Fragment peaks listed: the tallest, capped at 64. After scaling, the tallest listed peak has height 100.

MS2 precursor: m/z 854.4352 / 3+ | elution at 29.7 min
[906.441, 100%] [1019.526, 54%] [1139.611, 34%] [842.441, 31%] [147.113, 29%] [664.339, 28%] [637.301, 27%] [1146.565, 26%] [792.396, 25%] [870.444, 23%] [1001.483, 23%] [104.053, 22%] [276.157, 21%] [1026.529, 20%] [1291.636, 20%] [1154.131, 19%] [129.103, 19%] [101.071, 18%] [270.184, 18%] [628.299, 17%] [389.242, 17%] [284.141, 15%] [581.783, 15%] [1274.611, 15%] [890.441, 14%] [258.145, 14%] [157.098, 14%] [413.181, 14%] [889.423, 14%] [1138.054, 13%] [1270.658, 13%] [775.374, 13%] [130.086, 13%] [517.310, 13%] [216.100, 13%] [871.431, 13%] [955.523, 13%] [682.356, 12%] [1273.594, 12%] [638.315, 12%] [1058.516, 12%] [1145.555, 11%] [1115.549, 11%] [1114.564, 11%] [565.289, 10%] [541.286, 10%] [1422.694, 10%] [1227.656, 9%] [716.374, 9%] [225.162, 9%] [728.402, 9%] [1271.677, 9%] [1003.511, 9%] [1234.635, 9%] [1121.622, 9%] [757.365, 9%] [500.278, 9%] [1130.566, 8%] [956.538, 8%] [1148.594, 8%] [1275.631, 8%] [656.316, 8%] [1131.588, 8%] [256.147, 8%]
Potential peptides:
* VGLPWEKDTLMGSQINQM(ox)QLEK 0.99
Theoretical neutral mass: 2560.2665 Da | Error: +6.7 ppm | Intensity explained: 68% | Cleavages seen: 13 of 21 | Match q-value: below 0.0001 | Organism: Acididesulfobacillus acetoxydans | Observed mass: 2560.284 Da
Labelled peaks: 101.071 = imm Q, 104.053 = imm M, 129.103 = a(2), 130.086 = y(1)-17, 147.113 = y(1), 157.098 = b(2), 216.100 = internal-SQ, 256.147 = internal-PW-28, 258.145 = y(2)-18, 270.184 = b(3), 276.157 = y(2), 284.141 = internal-PW, 389.242 = y(3), 413.181 = internal-PWE, 500.278 = y(4)-17, 565.289 = y(9)-18^2+, 664.339 = y(5), 682.356 = b(6), 728.402 = y(6)-64, 775.374 = y(6)-17, 792.396 = y(6), 842.441 = y(7)-64, 889.423 = y(7)-17, 906.441 = y(7), 955.523 = y(8)-64, 1019.526 = y(8), 1026.529 = b(9), 1114.564 = y(19)-64^2+, 1130.566 = y(9)-17, 1138.054 = y(19)-17^2+, 1139.611 = b(10), 1146.565 = y(19)^2+, 1270.658 = b(11), 1274.611 = y(11)-17, 1291.636 = y(11), 1422.694 = y(12)

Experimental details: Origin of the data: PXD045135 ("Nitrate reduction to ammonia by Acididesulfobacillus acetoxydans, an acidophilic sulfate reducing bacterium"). Sampled organism(s): Acididesulfobacillus acetoxydans. Sample details: strain: DSM 29876; material: cells; medium: anoxic basal medium with glycerol and yeast extract; time: mid-exponential phase; treatment: nitrate as electron acceptor (20 mM nitrate). The proteins were cleaved with trypsin. MS instrument: Orbitrap Exploris 480 | fragmentation: HCD.